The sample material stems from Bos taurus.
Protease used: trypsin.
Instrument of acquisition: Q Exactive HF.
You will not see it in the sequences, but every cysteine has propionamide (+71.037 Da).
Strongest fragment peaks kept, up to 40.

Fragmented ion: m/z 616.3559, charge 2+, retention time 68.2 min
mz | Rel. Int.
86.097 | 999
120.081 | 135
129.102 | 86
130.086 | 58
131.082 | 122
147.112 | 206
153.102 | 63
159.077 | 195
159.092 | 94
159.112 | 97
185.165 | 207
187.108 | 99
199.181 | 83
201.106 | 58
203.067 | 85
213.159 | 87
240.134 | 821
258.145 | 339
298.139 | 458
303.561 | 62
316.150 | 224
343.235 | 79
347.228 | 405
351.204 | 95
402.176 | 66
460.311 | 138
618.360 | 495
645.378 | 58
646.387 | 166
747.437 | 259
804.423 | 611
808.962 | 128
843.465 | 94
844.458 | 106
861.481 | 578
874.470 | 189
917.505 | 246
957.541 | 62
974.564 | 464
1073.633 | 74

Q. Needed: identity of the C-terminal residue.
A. Lysine (K)

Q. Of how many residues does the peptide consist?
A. 11 residues.

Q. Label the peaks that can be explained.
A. 147.11 y1 +K, 347.23 y3 +SL, 460.31 y4 +I, 646.39 y5 +W, 747.44 y6 +T, 861.48 y7 +N, 974.56 y8 +L, 1073.63 y9 +V, 159.08 b2 +AS, 258.15 b3 +V, 129.10 y1-H2O, 130.09 y1-NH3, 843.47 y7-H2O, 844.46 y7-NH3, 957.54 y8-NH3, 240.13 b3-H2O, 131.08 a2, 159.11 int. SV-CO, 185.17 int. VL-CO, 187.11 int. SV, 213.16 int. VL, 402.18 int. NTW, 86.10 L/I immonium, 159.09 W immonium

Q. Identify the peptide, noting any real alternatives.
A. ASVLNTWISLK (99%)
Probable co-eluting peptide: DSLLGEPGLGFK, charge 2, m/z 616.83; its peaks: 203.07 b2, 316.15 b3, 351.20 y3, 618.36 y6, 804.42 y8, 917.51 y9